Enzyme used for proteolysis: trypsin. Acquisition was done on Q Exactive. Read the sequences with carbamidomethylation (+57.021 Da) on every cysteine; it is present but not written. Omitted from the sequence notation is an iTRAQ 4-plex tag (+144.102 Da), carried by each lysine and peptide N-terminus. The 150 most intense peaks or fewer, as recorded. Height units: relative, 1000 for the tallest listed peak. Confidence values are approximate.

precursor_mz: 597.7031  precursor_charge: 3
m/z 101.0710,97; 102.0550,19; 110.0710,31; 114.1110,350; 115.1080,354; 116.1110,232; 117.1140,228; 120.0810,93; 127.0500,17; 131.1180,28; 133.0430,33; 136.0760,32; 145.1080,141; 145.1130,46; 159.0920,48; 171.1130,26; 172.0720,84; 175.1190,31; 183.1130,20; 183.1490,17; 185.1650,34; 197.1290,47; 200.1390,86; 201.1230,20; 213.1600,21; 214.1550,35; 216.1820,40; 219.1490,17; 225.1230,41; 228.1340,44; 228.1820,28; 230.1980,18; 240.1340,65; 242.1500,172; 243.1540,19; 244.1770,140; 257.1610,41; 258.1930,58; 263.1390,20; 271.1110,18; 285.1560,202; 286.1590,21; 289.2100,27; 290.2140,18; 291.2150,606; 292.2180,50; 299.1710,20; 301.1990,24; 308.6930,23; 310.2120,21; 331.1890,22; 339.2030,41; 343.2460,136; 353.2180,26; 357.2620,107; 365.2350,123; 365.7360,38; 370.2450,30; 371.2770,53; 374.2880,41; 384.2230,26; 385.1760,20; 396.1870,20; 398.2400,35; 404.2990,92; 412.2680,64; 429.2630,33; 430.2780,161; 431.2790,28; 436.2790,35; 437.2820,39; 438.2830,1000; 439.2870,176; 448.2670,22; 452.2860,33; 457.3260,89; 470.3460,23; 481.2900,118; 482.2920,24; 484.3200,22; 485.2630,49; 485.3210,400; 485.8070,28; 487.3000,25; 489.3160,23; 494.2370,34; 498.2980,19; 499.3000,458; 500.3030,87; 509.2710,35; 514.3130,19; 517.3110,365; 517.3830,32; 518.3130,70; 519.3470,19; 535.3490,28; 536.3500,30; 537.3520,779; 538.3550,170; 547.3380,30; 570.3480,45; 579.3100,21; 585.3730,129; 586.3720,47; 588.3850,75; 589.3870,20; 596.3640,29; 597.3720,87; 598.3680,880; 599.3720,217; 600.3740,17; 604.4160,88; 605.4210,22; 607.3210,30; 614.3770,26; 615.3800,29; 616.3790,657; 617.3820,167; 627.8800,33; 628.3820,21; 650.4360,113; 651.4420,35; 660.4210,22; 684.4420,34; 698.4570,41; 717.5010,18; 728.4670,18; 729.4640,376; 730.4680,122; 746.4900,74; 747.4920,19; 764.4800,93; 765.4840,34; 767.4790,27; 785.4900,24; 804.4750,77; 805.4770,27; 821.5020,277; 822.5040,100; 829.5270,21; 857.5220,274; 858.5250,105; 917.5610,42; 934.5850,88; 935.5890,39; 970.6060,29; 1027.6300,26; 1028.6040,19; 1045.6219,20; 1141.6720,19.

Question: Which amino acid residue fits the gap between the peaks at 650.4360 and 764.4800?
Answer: The peaks are 114.0440 apart, matching asparagine (N) with residue mass 114.0429.

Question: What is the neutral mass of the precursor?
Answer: 1790.087 Da, calculated as (m/z − 1.00728) × 3.

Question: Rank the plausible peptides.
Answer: VVSSVLQLGNIVFK
Chance of being right: 99%

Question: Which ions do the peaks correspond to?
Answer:
| m/z | ion |
|---|---|
| 291.2150 | y1 +K |
| 438.2830 | y2 +F |
| 537.3520 | y3 +V |
| 650.4360 | y4 +I |
| 764.4800 | y5 +N |
| 821.5020 | y6 +G |
| 934.5850 | y7 +L |
| 244.1770 | b1 +V |
| 343.2460 | b2 +V |
| 430.2780 | b3 +S |
| 517.3110 | b4 +S |
| 616.3790 | b5 +V |
| 729.4640 | b6 +L |
| 857.5220 | b7 +Q |
| 970.6060 | b8 +L |
| 1027.6300 | b9 +G |
| 1141.6720 | b10 +N |
| 804.4750 | y6-NH3 |
| 917.5610 | y7-NH3 |
| 1045.6219 | y8-NH3 |
| 412.2680 | b3-H2O |
| 499.3000 | b4-H2O |
| 216.1820 | a1 |
| 489.3160 | a4 |
| 588.3850 | a5 |
| 829.5270 | a7 |
| 171.1130 | internal LG |
| 172.0720 | internal GN |
| 185.1650 | internal VL-CO |
| 200.1390 | internal NI-CO |
| 213.1600 | internal VL |
| 214.1550 | internal LQ-CO |
| 228.1340 | internal NI |
| 242.1500 | internal LQ |
| 285.1560 | internal LGN |
| 299.1710 | internal QLG |
| 384.2230 | internal GNIV |
| 398.2400 | internal LGNI |
| 101.0710 | Q immonium |
| 120.0810 | F immonium |
| 145.1080 | whole tag |
| 114.1110 | reporter ion |
| 115.1080 | reporter ion |
| 116.1110 | reporter ion |
| 117.1140 | reporter ion |
| 243.1540 | internal LQ iso1 |
| 286.1590 | internal LGN iso1 |
| 292.2180 | y1 iso1 |
| 431.2790 | b3 iso1 |
| 439.2870 | y2 iso1 |
| 500.3030 | b4-H2O iso1 |
| 518.3130 | b4 iso1 |
| 538.3550 | y3 iso1 |
| 589.3870 | a5 iso1 |
| 617.3820 | b5 iso1 |
| 651.4420 | y4 iso1 |
| 730.4680 | b6 iso1 |
| 765.4840 | y5 iso1 |
| 805.4770 | y6-NH3 iso1 |
| 822.5040 | y6 iso1 |
| 858.5250 | b7 iso1 |
| 935.5890 | y7 iso1 |

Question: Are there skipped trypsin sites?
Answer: No, none.

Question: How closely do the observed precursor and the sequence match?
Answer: m/z calculated: 597.7043. Resulting error: -1.9 ppm.

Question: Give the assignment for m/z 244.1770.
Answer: The peak at m/z 244.1770 is the ion b1, which here means the first residue (V), charge 1+.

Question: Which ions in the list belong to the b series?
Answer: b1, b2, b3, b4, b5, b6, b7, b8, b9 and b10.